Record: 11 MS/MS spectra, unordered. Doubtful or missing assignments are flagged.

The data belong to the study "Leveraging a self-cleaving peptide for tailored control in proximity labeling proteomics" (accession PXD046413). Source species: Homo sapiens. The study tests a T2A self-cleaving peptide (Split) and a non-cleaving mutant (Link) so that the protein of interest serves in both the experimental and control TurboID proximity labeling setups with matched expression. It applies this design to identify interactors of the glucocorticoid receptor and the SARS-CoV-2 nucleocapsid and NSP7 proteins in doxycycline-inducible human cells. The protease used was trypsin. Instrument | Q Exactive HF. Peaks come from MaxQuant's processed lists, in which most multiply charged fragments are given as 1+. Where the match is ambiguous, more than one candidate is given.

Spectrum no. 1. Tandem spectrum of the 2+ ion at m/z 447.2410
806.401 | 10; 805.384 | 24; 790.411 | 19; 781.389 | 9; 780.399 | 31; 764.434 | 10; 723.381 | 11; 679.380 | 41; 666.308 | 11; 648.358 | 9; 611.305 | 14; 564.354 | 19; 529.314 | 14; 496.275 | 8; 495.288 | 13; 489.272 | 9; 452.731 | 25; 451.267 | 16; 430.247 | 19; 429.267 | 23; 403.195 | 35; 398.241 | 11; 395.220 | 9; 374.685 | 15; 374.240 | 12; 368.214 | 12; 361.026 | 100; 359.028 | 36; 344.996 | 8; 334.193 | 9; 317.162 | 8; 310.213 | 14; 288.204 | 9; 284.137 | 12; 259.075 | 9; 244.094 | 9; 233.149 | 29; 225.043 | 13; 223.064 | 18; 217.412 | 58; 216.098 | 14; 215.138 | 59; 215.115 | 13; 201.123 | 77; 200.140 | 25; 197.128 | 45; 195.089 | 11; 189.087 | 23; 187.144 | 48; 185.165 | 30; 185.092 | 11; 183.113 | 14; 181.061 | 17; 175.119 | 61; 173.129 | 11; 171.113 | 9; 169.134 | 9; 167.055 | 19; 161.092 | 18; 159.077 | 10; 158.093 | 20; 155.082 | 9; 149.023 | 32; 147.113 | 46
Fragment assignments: no ion series assigned
Leading candidate: unidentified
Measured neutral mass: 892.467 Da

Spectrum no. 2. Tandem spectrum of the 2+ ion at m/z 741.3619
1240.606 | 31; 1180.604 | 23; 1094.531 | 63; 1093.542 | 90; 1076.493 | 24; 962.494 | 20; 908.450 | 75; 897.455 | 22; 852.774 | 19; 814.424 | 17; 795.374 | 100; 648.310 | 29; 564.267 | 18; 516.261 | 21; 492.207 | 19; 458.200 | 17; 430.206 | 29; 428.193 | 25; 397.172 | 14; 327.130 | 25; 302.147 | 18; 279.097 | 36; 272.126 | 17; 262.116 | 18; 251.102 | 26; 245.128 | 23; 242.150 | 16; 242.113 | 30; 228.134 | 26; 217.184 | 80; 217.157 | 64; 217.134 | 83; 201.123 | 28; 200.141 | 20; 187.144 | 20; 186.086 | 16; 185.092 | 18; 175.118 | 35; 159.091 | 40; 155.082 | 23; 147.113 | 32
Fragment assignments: no ion series assigned
Leading candidate: unassigned
Measured neutral mass: 1480.709 Da

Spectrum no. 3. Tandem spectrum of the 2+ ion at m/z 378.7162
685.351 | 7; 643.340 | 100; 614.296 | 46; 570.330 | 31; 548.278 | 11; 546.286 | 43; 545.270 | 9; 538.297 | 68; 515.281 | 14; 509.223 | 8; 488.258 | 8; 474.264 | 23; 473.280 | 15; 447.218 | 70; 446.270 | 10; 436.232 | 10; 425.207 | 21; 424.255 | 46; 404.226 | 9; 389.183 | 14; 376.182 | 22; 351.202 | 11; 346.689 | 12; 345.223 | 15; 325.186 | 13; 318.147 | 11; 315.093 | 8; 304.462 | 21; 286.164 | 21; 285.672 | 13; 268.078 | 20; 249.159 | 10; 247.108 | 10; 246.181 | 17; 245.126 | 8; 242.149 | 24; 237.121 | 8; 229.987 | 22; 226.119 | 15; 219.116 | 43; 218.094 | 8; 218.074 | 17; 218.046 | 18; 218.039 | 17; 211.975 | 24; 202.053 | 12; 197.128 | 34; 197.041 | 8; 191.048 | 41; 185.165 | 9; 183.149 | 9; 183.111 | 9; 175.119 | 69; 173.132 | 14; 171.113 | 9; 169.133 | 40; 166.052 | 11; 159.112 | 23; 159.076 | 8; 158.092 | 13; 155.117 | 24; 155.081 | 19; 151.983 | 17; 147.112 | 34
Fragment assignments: y1 at 147.112, a2 at 183.149, internal PVAG at 325.186, y4 at 376.182, y5 at 447.218, y6 at 546.286, y7 at 643.340
Leading candidate: IPVAGGDK
Confidence: probable
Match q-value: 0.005
Measured neutral mass: 755.418 Da
Residues the ladder does not order: G5-D7

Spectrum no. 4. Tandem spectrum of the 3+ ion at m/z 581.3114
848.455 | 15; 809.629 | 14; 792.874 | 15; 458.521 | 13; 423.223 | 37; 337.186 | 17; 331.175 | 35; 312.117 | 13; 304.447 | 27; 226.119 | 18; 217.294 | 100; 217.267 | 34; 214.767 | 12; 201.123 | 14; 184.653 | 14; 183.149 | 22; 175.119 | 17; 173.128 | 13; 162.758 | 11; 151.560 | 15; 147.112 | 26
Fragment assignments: no ion series assigned
Leading candidate: no confident match
Measured neutral mass: 1740.912 Da

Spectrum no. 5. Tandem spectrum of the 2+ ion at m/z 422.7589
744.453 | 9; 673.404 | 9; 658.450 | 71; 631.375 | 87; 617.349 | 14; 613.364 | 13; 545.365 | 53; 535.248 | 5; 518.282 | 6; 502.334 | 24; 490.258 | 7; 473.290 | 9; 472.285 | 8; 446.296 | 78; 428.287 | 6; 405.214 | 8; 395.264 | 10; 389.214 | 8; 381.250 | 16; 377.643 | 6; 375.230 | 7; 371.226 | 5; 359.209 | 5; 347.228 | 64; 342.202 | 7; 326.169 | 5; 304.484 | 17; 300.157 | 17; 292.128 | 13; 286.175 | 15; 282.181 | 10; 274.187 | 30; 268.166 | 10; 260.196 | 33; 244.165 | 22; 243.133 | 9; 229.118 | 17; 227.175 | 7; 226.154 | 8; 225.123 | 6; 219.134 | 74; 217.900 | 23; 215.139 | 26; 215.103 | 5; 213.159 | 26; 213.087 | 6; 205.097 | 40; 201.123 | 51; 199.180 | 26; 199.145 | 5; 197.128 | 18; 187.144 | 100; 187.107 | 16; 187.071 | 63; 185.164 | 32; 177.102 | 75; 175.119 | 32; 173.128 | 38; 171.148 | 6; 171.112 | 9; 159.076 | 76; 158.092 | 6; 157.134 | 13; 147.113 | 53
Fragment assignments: y1 at 147.113, a2 at 159.076, b2 at 187.071, y4-NH3^2 at 215.139, y2 at 260.196, internal VVS-H2O at 268.166, internal VVS at 286.175, b3 at 300.157, internal ELV at 342.202, y3 at 347.228, y4-H2O at 428.287, y4 at 446.296, y5 at 545.365, y6 at 658.450
Leading candidate: GELVVSLK
Confidence: probable
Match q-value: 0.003
Measured neutral mass: 843.503 Da
Residues the ladder does not order: G1-E2

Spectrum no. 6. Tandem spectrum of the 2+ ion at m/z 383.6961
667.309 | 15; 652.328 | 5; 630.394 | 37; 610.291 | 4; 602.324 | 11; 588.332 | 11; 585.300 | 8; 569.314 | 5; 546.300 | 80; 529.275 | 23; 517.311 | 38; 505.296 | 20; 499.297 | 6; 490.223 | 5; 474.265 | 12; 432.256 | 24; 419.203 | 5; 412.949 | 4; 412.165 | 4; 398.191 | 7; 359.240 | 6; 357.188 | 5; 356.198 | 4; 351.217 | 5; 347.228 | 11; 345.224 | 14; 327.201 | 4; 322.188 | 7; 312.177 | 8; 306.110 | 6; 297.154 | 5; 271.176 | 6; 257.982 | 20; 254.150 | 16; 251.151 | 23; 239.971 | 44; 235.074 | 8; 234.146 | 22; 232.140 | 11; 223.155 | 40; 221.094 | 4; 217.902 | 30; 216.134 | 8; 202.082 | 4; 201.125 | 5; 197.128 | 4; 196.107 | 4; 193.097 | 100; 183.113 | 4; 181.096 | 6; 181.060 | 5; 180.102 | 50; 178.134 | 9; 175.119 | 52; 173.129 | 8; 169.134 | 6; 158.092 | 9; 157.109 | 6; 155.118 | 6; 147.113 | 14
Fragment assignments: y1-H2O at 157.109, y1-NH3 at 158.092, y1 at 175.119, a2 at 193.097, b2 at 221.094, y2 at 232.140, y3 at 345.224, y4 at 432.256, y5-NH3 at 529.275, y5 at 546.300
Leading candidate: GYNSIGR
Confidence: probable
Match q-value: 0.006
Measured neutral mass: 765.378 Da
Residues the ladder does not order: G1-Y2

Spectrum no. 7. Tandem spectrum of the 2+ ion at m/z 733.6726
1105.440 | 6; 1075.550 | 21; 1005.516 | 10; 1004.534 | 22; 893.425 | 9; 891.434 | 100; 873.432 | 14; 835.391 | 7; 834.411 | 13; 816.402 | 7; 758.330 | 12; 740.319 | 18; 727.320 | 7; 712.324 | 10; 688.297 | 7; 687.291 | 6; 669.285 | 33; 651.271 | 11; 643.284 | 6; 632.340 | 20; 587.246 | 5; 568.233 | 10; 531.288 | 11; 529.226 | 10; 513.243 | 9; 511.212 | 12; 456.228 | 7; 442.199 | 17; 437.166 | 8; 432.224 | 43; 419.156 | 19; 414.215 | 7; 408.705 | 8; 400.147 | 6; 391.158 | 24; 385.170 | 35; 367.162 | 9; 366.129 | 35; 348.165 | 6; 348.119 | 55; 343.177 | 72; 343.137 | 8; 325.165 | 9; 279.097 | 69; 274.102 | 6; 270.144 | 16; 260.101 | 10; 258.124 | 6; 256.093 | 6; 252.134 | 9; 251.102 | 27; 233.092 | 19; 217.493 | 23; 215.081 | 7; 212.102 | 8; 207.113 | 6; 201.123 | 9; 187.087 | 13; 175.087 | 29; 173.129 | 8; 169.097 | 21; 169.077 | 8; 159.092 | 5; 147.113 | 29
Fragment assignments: no ion series assigned
Leading candidate: no peptide assigned
Measured neutral mass: 1465.331 Da

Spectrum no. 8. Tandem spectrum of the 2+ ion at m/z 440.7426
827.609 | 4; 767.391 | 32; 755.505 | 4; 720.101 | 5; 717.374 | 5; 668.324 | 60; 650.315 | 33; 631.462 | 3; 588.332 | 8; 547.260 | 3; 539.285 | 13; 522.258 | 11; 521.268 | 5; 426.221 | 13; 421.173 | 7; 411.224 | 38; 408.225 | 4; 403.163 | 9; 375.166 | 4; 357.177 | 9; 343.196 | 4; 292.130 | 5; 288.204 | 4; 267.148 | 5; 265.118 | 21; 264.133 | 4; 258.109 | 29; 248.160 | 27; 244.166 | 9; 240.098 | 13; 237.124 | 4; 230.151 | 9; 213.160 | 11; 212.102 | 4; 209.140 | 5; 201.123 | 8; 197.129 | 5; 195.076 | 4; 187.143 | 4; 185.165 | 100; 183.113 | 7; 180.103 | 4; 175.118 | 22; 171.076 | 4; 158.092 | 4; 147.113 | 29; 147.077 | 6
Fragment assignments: y1 at 147.113, a2 at 185.165, b2 at 213.160, y2-H2O at 230.151, internal YT-CO at 237.124, internal EQ-H2O at 240.098, y2 at 248.160, internal EQ at 258.109, internal QY-CO at 264.133, internal YT at 265.118, internal QY at 292.130, internal VEQ at 357.177, internal EQY-H2O at 403.163, y3 at 411.224, internal EQY at 421.173, y4-H2O at 521.268, y4-NH3 at 522.258, y4 at 539.285, y5-H2O at 650.315, y5 at 668.324, y6 at 767.391
Leading candidate: LVEQYTK
Confidence: secure
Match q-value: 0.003
Measured neutral mass: 879.471 Da
Residues the ladder does not order: none

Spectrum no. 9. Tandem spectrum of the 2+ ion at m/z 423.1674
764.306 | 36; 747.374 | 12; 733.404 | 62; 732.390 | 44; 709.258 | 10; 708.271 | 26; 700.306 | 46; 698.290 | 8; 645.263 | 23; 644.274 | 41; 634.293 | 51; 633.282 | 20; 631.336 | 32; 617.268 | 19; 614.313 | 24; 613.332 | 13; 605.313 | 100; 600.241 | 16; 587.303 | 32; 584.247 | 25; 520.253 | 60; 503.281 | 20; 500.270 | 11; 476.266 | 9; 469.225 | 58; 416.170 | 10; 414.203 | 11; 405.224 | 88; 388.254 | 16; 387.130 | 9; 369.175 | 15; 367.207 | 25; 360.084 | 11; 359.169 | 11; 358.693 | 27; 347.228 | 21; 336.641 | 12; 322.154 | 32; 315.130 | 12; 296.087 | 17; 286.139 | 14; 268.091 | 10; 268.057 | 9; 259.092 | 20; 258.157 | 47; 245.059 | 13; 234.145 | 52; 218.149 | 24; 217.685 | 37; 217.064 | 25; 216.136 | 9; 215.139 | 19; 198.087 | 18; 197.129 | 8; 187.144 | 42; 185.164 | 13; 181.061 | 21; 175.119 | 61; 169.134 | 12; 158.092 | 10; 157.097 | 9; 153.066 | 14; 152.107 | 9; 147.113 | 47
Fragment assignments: no ion series assigned
Leading candidate: no confident match
Measured neutral mass: 844.320 Da

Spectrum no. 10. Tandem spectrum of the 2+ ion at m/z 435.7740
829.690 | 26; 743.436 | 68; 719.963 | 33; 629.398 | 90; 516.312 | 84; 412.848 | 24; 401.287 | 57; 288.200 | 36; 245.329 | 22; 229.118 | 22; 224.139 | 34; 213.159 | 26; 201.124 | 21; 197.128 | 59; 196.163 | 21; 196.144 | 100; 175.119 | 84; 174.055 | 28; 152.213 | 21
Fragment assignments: no ion series assigned
Leading candidate: unknown
Measured neutral mass: 869.533 Da

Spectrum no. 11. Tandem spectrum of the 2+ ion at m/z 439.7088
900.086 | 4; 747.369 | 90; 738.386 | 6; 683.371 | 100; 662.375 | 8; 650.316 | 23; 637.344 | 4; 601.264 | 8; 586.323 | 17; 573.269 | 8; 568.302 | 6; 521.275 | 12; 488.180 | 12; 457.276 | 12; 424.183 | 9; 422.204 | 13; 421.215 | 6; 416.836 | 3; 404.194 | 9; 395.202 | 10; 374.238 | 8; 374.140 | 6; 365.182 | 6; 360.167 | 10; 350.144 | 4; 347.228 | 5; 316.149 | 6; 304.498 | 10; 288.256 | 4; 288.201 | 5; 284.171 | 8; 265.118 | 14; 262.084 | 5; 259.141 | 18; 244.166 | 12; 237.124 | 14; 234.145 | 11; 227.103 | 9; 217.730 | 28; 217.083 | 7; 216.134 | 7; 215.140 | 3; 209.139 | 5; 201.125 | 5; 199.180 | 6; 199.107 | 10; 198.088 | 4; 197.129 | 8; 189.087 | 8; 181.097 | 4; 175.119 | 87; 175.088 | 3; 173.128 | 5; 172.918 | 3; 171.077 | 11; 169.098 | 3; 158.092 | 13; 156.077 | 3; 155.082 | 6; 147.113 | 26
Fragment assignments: no ion series assigned
Leading candidate: none found
Measured neutral mass: 877.403 Da